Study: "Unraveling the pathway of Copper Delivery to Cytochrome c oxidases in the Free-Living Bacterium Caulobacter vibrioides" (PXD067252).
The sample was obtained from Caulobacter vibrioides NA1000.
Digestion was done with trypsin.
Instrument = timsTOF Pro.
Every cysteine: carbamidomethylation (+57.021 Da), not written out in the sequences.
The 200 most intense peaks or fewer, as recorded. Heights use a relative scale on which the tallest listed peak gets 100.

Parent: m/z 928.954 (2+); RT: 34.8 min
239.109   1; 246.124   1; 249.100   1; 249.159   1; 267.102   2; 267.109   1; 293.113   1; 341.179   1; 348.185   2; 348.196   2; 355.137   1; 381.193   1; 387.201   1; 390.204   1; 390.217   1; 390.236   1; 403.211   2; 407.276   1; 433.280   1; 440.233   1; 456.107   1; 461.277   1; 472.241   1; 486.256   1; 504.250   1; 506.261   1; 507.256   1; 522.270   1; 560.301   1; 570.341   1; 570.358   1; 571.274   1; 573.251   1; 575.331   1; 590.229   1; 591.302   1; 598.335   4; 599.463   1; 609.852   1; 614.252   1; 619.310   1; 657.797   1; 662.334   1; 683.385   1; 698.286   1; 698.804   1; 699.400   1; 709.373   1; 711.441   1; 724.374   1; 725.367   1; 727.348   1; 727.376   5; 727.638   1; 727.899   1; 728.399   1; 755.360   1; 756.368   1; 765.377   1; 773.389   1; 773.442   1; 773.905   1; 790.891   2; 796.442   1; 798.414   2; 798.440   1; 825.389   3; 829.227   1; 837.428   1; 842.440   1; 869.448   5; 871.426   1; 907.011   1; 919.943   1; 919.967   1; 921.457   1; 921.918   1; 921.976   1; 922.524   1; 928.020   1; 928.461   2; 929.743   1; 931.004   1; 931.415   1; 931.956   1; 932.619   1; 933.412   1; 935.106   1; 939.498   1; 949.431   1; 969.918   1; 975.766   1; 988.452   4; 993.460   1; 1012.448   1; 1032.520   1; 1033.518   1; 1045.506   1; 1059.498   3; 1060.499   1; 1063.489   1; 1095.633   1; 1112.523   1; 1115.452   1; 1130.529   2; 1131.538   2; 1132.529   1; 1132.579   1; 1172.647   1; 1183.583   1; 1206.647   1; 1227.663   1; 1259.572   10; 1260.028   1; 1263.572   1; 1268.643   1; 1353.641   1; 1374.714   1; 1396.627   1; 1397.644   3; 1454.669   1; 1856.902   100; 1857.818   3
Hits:
1. LYALHEAAYYASTPMR (99%)
Modifications: none
Theoretical neutral mass: 1855.8927 Da
Bond coverage: 12 of 15
Protein: Poly(3-hydroxyalkanoate) depolymerase (CCNA_00250, A0A0H3C4T8)
Taxon: Caulobacter vibrioides
Stretches of unproven order: L1-Y2, P14-R16
Assignments:
mz,ion
1856.902,parent
1259.572,y11
869.448,b8
727.376,b6
598.335,b5
988.452,y8
825.389,y7
1059.498,y9
798.414,b7
790.891,y14++
1131.538,y10 iso1
348.196,b3
403.211,y3
1130.529,y10
1060.499,y9 iso1
461.277,b4
249.159,a2
662.334,y6
1396.627,y12
755.360,y13++
570.341,a5
919.943,parent-H2O++
504.250,y4
1454.669,b13
591.302,y5
433.280,a4
486.256,y4-H2O
709.373,b6-H2O
1032.520,b9
1112.523,y10-H2O
1353.641,b12